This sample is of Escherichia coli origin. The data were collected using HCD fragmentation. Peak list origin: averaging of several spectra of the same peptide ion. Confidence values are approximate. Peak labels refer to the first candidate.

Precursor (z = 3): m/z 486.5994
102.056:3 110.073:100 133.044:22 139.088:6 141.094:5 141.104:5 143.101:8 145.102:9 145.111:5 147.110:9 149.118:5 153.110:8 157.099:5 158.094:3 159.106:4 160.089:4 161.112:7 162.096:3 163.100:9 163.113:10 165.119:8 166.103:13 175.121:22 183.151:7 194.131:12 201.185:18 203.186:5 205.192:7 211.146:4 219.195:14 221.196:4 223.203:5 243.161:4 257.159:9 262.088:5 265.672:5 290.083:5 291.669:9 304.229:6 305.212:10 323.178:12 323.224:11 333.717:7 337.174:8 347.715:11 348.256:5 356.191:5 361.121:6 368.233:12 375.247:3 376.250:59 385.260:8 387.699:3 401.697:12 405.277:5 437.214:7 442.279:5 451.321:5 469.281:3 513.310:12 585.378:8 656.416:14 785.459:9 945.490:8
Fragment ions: 175.121 [y1 +R], 385.260 [y3 +PI], 585.378 [y5 +VT], 656.416 [y6 +A], 785.459 [y7 +E], 945.490 [y8 +C[Carbamidomethyl]], 376.250 [b1 +[iTRAQ8plex]-A], 513.310 [b2 +H], 257.159 [b2^2], 337.174 [b3^2 +C[Carbamidomethyl]], 401.697 [b4^2 +E], 437.214 [b5^2 +A], 158.094 [y1-17], 368.233 [y3-17], 469.281 [y4-17], 348.256 [a1], 183.151 [int PI-28], 211.146 [int PI], 262.088 [int C[Carbamidomethyl]E-28], 290.083 [int C[Carbamidomethyl]E], 361.121 [int C[Carbamidomethyl]EA], 102.056 [imm. E], 110.073 [imm. H], 133.044 [imm. C(cam)], 305.212 [tag ion]
Suggested sequence: [iTRAQ8plex]-AHC[Carbamidomethyl]EAVTPIR - 0.99
Mods: an iTRAQ 8-plex tag on the N-terminus and carbamidomethylation on C3
Formula: C55[13C]7H104N19[15N]O18S
Theoretical neutral mass: 1456.7763 Da
Intensity explained: 56%
Species: Escherichia coli
Residues the ladder does not order: V6-T7, P8-I9